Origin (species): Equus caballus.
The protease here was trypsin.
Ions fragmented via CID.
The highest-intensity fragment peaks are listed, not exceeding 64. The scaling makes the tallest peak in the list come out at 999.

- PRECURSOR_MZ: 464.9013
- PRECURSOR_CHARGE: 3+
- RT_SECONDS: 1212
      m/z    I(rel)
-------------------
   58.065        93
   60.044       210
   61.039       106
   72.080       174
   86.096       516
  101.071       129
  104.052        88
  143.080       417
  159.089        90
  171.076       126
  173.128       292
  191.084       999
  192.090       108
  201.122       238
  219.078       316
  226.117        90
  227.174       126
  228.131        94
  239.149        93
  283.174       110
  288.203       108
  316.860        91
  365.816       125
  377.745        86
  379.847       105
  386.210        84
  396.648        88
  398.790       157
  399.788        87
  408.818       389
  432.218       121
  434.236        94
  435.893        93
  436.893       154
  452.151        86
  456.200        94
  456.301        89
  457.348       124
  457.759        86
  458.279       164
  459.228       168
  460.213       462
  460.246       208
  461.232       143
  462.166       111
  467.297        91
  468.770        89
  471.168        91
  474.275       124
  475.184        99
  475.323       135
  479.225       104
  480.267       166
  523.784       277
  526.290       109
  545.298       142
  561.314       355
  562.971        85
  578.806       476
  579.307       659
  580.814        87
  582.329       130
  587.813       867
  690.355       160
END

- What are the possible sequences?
  * SMQDKLESWLR | near certain, 99%

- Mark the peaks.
  60.044: a1+
86.096: imm L/I
101.071: imm Q
104.052: imm M
159.089: imm W
191.084: a2+
192.090: a2+ isotope
219.078: b2+
288.203: y2+
435.893: y10+++
457.759: y7-NH3++
459.228: precursor-NH3+++
460.213: b8++
462.166: b4+
523.784: y8++
561.314: y4+
578.806: y9-H2O++
579.307: y9-H2O++ isotope
587.813: y9++
690.355: y5+